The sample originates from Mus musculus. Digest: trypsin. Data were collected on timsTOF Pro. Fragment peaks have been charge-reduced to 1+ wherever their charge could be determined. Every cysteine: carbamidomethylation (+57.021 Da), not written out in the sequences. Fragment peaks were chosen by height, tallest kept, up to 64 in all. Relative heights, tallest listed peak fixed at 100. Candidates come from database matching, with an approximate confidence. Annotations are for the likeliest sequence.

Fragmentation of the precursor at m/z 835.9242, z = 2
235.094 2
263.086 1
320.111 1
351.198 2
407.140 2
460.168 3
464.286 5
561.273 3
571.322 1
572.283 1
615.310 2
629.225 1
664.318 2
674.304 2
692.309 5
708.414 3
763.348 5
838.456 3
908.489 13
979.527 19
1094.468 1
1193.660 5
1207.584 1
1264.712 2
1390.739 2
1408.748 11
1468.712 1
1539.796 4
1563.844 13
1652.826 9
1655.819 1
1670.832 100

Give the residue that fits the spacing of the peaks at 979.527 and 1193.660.
Gap 214.133: lysine (K) with hydroxyisobutyrylation, residue mass 214.132.

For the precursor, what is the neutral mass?
Neutral mass = 2 × (m/z − 1.00728) = 1669.834 Da.

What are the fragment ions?
235.09 [a2], 263.09 [b2], 320.11 [b3], 351.20 [y3], 407.14 [b4], 460.17 [b5-H2O], 464.29 [y4], 664.32 [a6], 674.30 [b6-H2O], 692.31 [b6], 708.41 [y6], 763.35 [b7], 908.49 [y8], 979.53 [y9], 1094.47 [b10], 1193.66 [y10], 1390.74 [y13-H2O], 1408.75 [y13], 1539.80 [y14], 1670.83 [precursor]

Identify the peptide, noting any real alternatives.
MMGSAK(hib)AAEMLLFGK, 90%

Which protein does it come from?
Enoyl-CoA delta isomerase 2 (Eci2, Q9WUR2), residues 287 to 301.

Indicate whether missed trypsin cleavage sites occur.
No missed sites.